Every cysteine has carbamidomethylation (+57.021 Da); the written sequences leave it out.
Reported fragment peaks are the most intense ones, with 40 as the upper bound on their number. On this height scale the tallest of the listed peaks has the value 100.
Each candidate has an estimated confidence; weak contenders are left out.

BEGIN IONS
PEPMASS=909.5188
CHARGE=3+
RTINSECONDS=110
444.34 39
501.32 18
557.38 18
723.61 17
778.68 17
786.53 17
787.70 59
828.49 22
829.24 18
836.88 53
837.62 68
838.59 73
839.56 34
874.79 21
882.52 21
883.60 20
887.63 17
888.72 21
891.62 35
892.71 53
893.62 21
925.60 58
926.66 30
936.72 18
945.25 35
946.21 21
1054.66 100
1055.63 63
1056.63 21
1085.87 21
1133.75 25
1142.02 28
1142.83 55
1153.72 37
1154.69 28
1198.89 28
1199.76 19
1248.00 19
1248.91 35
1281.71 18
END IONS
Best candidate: VVHGVLTQLGELAQQVESPALIIVGR (confidence 90%)
Monoisotopic mass: 2725.5490 Da; Precursor mass error: -5.3 ppm; Bond coverage: 9 of 25; Order taken from the database: V1-E11, L12-Q14, P19-L21, V24-R26
Peak annotations: 444.34 = y4, 557.38 = y5, 723.61 = b14^2, 778.68 = b15-H2O^2, 787.70 = b15^2, 836.88 = b16^2, 838.59 = y8, 839.56 = y8 13C, 892.71 = b17-H2O^2, 925.60 = y9, 926.66 = y9 13C, 945.25 = b18^2, 1054.66 = y10, 1055.63 = y10 13C, 1085.87 = b21^2, 1133.75 = b11, 1142.02 = b22^2, 1153.72 = y11, 1154.69 = y11 13C, 1198.89 = b23^2, 1281.71 = y12

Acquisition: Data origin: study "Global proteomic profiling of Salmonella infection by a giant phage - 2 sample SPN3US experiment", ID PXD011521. The digesting enzyme was trypsin. Data acquired on LTQ Orbitrap Velos. Fragments were measured at unit resolution, so match them within 0.5 m/z.